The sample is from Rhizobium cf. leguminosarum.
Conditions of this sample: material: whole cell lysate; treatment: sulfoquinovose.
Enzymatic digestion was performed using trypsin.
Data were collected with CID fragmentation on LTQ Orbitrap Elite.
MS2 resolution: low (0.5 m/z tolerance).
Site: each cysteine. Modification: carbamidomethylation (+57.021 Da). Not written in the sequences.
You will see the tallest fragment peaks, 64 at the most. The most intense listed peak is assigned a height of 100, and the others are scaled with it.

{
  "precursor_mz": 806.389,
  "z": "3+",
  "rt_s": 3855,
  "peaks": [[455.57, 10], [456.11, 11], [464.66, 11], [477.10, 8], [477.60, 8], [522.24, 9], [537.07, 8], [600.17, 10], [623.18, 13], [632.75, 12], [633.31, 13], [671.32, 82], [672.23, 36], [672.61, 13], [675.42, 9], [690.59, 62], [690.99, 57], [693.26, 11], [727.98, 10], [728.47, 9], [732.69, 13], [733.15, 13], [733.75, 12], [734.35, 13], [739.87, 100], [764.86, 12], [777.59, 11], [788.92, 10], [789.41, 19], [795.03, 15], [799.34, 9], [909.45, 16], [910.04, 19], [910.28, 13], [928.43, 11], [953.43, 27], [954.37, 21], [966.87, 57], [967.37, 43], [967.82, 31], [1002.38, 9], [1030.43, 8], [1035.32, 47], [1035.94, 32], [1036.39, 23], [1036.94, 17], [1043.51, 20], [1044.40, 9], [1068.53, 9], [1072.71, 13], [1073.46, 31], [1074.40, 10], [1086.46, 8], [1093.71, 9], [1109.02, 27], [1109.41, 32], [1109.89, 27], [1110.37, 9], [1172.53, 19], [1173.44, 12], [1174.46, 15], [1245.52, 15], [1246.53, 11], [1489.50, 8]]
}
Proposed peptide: SIFHDCELAVAMDEKPSQALR (50%); alternatively SLFHDCELAVAMDEKPSQALR (50%)
Matched peaks (best match):
  522.24 y9^2+
  600.17 b5
  623.18 y11^2+
  671.32 y6
  672.23 y6 13C
  690.59 y18^3+
  739.87 y19^3+
  764.86 y14^2+
  777.59 y20^3+
  799.34 y7
  909.45 y16^2+
  928.43 y8
  966.87 y17^2+
  1002.38 b8
  1030.43 b18^2+
  1035.32 y18^2+
  1043.51 y9
  1044.40 y9 13C
  1073.46 b9
  1074.40 b9 13C
  1109.41 y19^2+
  1172.53 b10
  1173.44 b10 13C
  1174.46 y10
  1245.52 y11
  1246.53 y11 13C
  1489.50 b13